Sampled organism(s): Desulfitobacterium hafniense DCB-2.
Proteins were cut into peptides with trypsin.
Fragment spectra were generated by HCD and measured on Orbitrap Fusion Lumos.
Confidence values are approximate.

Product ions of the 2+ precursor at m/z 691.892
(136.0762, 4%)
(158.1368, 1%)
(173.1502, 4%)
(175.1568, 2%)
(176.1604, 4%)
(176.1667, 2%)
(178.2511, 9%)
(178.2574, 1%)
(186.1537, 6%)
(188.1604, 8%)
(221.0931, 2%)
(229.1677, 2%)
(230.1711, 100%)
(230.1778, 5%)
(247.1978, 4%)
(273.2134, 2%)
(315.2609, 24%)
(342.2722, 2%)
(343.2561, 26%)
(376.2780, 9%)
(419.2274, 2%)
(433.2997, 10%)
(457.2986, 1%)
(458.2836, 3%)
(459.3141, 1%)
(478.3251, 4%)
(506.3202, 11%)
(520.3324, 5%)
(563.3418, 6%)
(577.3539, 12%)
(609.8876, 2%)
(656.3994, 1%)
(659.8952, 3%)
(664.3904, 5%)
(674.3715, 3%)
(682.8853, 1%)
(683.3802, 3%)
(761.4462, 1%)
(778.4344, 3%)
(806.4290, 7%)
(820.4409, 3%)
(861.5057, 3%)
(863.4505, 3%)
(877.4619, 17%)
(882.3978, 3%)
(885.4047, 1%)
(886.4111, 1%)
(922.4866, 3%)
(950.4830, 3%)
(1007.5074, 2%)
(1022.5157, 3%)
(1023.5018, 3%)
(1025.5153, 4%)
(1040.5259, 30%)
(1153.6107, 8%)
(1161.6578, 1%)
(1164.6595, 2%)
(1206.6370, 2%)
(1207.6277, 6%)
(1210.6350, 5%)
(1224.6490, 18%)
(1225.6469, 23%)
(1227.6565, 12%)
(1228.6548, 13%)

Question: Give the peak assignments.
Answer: 376.28 is y1 | 433.30 is y2 | 520.33 is y3 | 577.35 is y4 | 820.44 is y6 | 877.46 is y7 | 1040.53 is y8 | 343.26 is b1 | 506.32 is b2 | 563.34 is b3 | 806.43 is b5 | 863.45 is b6 | 950.48 is b7 | 1007.51 is b8 | 1022.52 is y8-H2O | 1023.50 is y8-NH3 | 674.37 is b4-H2O | 315.26 is a1 | 478.33 is a2 | 778.43 is a5 | 922.49 is a7 | 682.89 is p-H2O(2+) | 683.38 is p-NH3(2+) | 221.09 is YG internal | 136.08 is imm Y | 230.17 is tag ion

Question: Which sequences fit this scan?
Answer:
1. [TMT6plex]-IYGENGSGK[TMT6plex] | 99%

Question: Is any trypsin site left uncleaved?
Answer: No missed sites.